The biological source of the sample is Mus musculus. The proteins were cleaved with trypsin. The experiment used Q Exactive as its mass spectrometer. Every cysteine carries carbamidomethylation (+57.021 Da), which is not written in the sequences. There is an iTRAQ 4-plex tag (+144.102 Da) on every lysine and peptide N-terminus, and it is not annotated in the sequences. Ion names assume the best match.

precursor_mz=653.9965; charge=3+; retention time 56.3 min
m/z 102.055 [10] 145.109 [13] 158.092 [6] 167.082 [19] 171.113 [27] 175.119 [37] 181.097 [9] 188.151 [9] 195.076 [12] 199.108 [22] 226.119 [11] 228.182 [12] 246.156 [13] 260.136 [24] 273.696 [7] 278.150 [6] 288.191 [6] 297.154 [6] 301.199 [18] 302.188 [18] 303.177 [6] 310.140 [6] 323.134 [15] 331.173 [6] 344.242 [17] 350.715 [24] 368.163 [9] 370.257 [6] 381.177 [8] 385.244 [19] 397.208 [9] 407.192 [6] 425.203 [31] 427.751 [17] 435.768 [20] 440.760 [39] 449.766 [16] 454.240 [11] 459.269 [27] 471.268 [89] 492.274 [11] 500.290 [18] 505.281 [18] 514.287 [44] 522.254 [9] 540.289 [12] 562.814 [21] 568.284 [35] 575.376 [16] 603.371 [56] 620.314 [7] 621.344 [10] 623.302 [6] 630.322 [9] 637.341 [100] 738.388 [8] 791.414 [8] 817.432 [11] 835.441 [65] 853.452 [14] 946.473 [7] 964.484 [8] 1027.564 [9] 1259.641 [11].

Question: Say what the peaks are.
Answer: imm(E) 102.055 | cleaved tag 145.109 | y1-NH3 158.092 | PT-CO internal 171.113 | y1 175.119 | PT-H2O internal 181.097 | PT internal 199.108 | PQ internal 226.119 | y2 246.156 | b1 260.136 | PQA internal 297.154 | b3(2+) 302.188 | a2 303.177 | b2 331.173 | AK internal 344.242 | b4(2+) 350.715 | y6(2+) 368.163 | KP internal 370.257 | PPTE internal 425.203 | b6-H2O(2+) 440.760 | b6(2+) 449.766 | y4-NH3 454.240 | y4 471.268 | b7-H2O(2+) 505.281 | b7(2+) 514.287 | PPTEP internal 522.254 | y5-H3PO4 540.289 | b8(2+) 562.814 | a3 575.376 | b3 603.371 | parent-H3PO4(3+) 621.344 | PPTEPT internal 623.302 | y12-H3PO4(2+) 630.322 | y6-H3PO4 637.341 | y7-H3PO4 738.388 | y8-H3PO4 835.441 | y9-H3PO4 964.484 | b7 1027.564 | y12-H3PO4 1259.641

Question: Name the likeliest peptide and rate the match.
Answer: DAKPPTEPTPS[Phospho]PQAR
How sure: very high

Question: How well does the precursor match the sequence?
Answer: Calculated m/z: 653.9975; error: -1.5 ppm.

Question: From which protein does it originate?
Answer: P2Y purinoceptor 2 (P2ry2, P35383), residues 319 to 333.

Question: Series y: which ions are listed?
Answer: y1, y2, y4 and y6.